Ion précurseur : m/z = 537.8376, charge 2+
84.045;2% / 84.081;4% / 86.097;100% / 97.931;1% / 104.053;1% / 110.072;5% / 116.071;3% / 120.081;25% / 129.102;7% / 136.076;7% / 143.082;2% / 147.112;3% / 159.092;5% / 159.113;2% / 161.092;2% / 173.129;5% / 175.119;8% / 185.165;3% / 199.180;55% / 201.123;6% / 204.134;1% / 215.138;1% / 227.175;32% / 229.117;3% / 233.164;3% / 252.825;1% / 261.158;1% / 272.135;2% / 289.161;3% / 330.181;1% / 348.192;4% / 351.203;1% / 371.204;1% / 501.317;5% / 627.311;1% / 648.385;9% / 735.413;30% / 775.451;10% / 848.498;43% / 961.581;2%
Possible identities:
- IIISFLVNR	0.99
Modified residues: none
Matched intensity: 83%
Bonds covered: 7 of 8
From protein: Uncharacterized protein (NEMVEDRAFT_v1g118094, A7SH31)
Position in protein: 60-68
Organism: Nematostella vectensis
Measured neutral mass: 1073.661 Da
Order not shown by the fragments: L6-V7
Annotation: [(86.097, "imm L/I"), (199.180, "a2"), (848.498, "y7"), (227.175, "b2"), (735.413, "y6"), (120.081, "imm F"), (648.385, "y5"), (175.119, "y1"), (201.123, "internal IS"), (501.317, "y4"), (173.129, "internal IS-CO"), (348.192, "internal ISF"), (233.164, "internal FL-CO"), (289.161, "y2"), (272.135, "y2-NH3"), (961.581, "y8"), (330.181, "internal ISF-H2O"), (371.204, "y3-NH3"), (261.158, "internal FL")]

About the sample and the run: Sample species: Nematostella vectensis. Cleaved with trypsin. Run on Q Exactive. The software merged each recognised isotope cluster into one peak at charge 1.